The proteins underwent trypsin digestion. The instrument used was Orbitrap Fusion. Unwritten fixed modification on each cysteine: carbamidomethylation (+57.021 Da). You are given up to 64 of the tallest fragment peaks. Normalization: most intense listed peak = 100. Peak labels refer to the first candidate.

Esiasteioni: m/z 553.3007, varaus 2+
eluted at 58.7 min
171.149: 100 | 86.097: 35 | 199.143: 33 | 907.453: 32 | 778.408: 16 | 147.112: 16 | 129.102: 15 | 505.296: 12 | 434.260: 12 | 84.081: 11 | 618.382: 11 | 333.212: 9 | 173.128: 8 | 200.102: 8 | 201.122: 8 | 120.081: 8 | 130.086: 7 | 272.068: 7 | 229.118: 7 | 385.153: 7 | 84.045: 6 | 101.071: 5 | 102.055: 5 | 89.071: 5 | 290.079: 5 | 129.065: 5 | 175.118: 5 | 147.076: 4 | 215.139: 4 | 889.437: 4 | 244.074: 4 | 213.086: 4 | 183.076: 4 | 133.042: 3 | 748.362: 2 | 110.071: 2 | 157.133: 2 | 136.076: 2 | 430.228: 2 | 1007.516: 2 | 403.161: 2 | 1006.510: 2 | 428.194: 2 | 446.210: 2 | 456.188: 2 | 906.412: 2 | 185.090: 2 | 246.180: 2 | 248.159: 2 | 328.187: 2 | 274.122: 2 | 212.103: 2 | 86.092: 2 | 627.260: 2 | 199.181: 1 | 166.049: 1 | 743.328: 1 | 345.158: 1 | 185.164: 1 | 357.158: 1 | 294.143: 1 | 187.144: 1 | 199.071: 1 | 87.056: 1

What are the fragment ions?
y(1) = 147.112; y(2) = 246.180; y(3) = 333.212; y(4) = 434.260; y(5) = 505.296; y(6) = 618.382; y(7) = 778.408; y(8) = 907.453; b(2) = 199.143; b(3) = 328.187; y(1)-H2O = 129.102; y(1)-NH3 = 130.086; y(8)-H2O = 889.437; a(2) = 171.149; internal VE-CO = 201.122; internal VE = 229.118; internal EC-H2O = 272.068; internal CL = 274.122; internal EC = 290.079; internal CLA = 345.158; internal ECL-H2O = 385.153; internal ECL = 403.161; immonium E-H2O = 84.045; immonium K-NH3 = 84.081; immonium L/I = 86.097; immonium E = 102.055; immonium C(cam) = 133.042

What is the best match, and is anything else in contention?
1. VVECLATSVK (99%)

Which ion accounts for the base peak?
Ion a(2) is the peak at m/z 171.149: the first 2 residues (VV), charge 1+, minus CO.